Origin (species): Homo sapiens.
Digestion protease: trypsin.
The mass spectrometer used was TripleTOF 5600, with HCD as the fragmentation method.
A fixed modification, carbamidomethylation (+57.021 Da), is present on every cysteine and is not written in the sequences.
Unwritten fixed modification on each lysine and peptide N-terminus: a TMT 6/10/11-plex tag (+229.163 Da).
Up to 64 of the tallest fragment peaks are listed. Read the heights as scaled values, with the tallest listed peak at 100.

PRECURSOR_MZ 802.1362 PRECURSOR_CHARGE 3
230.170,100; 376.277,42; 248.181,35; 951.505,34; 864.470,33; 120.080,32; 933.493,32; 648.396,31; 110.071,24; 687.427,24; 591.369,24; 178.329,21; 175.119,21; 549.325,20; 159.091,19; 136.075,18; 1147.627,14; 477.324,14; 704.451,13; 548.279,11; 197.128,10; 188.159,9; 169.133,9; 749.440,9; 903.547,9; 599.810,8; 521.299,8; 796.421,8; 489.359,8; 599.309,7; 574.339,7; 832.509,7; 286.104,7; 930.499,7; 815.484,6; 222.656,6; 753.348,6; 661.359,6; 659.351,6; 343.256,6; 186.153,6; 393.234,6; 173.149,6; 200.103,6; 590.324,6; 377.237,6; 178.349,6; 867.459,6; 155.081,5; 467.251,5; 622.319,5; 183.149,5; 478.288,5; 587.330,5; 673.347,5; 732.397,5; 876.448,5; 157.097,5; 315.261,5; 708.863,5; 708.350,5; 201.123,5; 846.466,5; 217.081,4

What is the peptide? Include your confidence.
FTAVTDSPVLLQAQLNTK
Assignment confidence: 0.99
Runners-up: nothing close

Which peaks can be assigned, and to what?
376.277 -> y1; 477.324 -> y2; 591.369 -> y3; 704.451 -> y4; 832.509 -> y5; 903.547 -> y6; 377.237 -> b1; 478.288 -> b2; 549.325 -> b3; 648.396 -> b4; 749.440 -> b5; 864.470 -> b6; 951.505 -> b7; 1147.627 -> b9; 574.339 -> y3-17; 687.427 -> y4-17; 815.484 -> y5-17; 846.466 -> b6-18; 933.493 -> b7-18; 169.133 -> internal PV-28; 197.128 -> internal PV; 200.103 -> internal QA; 201.123 -> internal VT; 217.081 -> internal TD; 120.080 -> imm(F); 230.170 -> intact tag